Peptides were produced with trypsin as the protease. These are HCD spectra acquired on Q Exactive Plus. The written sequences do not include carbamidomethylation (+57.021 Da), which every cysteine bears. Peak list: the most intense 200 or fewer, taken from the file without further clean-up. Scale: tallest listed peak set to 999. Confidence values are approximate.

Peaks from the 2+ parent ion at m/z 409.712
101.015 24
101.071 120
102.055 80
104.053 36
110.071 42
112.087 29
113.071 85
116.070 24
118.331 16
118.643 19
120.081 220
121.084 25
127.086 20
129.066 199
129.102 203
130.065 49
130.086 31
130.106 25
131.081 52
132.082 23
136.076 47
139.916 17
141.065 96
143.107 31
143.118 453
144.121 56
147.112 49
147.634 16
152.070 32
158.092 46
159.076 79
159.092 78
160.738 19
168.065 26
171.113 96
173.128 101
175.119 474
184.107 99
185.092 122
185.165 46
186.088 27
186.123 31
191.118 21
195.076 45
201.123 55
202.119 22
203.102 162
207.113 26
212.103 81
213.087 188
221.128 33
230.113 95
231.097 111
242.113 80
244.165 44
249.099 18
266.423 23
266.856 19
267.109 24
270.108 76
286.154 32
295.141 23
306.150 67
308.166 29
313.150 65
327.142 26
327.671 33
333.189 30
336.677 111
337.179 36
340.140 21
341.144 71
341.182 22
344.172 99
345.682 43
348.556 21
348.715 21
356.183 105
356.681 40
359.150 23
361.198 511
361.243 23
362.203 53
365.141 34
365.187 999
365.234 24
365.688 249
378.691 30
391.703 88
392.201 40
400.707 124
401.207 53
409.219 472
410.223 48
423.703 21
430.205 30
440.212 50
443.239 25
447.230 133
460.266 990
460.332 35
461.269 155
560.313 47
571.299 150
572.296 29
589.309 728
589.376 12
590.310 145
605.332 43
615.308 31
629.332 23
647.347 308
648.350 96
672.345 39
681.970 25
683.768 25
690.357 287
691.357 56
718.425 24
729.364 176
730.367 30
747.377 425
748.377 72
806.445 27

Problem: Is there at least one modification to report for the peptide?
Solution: Negative.

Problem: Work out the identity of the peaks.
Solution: 175.12 (y1), 361.20 (y2), 460.27 (y3), 589.31 (y4), 690.36 (y5), 345.68 (y5²⁺), 747.38 (y6), 129.07 (b2), 230.11 (b3), 158.09 (y1-NH3), 344.17 (y2-NH3), 443.24 (y3-NH3), 571.30 (y4-H2O), 286.15 (y4-H2O²⁺), 672.35 (y5-H2O), 336.68 (y5-H2O²⁺), 729.36 (y6-H2O), 365.19 (y6-H2O²⁺), 212.10 (b3-H2O), 341.14 (b4-H2O), 440.21 (b5-H2O), 101.07 (a2), 202.12 (a3), 400.71 (parent-H2O²⁺), 131.08 (internal GT-CO), 141.07 (internal GT-H2O), 159.08 (internal GT), 203.10 (internal TE-CO), 213.09 (internal TE-H2O), 231.10 (internal TE), 102.06 (imm(E)), 112.09 (imm(R-NH3)), 159.09 (imm(W)), 337.18 (y5-H2O²⁺ isotope), 362.20 (y2 isotope), 365.69 (y6-H2O²⁺ isotope), 401.21 (parent-H2O²⁺ isotope), 461.27 (y3 isotope), 590.31 (y4 isotope), 691.36 (y5 isotope), 730.37 (y6-H2O isotope), 748.38 (y6 isotope)

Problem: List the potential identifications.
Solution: AGTEVWR, 99%

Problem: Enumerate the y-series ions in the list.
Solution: y1, y2, y3, y4, y5 and y6.